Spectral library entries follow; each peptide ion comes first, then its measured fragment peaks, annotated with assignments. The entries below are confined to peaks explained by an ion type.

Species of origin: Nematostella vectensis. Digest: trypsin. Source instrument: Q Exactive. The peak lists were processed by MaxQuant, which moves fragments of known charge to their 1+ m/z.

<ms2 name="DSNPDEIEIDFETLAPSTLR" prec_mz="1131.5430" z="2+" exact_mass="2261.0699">
<x>175.119 201.123 213.087 229.118 342.129 378.168 455.216 573.334 644.375 757.463 858.498 900.373 987.547 1134.607 1249.639 1362.711 1491.759 1604.850</x>
<h>27 10 10 12 30 7 11 100 58 8 20 7 11 22 78 31 44 20</h>
<annotation>"y1" "internal ID-CO" "internal PD" "internal ID" "internal PDE" "internal FET" "internal PDEI" "y5" "y6" "y7" "y8" "b8" "y9" "y10" "y11" "y12" "y13" "y14"</annotation>
</ms2>
Certainty: confident